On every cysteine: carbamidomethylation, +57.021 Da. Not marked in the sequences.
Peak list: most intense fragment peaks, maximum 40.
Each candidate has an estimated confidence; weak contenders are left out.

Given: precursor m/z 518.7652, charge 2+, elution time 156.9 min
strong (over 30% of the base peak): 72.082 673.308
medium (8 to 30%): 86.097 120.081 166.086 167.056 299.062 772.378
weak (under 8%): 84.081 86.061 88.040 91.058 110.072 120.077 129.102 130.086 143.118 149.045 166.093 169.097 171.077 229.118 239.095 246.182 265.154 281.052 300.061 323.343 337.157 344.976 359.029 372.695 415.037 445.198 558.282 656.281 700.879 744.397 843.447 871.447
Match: RCGALDVVF
Estimated confidence: secure, 98%
Alternative assignments: n/a
Modifications: only the fixed ones; Theoretical neutral mass: 1035.5172 Da; Precursor mass error: -1.3 ppm; Cleavages seen: 5 of 8; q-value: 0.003; Protein: Collagen alpha-2(VI) chain (COL6A2, P12110); Protein positions: 610-618; Cleavage: one end was not made by the enzyme
Peak assignments:
m/z 72.082: Imm-V
m/z 673.308: b6
m/z 120.081: Imm-F
m/z 166.086: y1
m/z 772.378: b7
m/z 86.097: Imm-L/I
m/z 265.154: y2
m/z 843.447: a8
m/z 229.118: internal LD
m/z 445.198: b4
m/z 558.282: b5
m/z 656.281: b6-NH3
m/z 88.040: Imm-D
m/z 871.447: b8
m/z 337.157: b6++

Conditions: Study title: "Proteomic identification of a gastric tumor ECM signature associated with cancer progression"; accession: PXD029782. Origin (species): Homo sapiens. Conditions of this sample: material: normal distant gastric mucosa ECM (decellularized); clinical group: gastric adenocarcinoma patient. Protease: trypsin. Instrument: Q Exactive, HCD.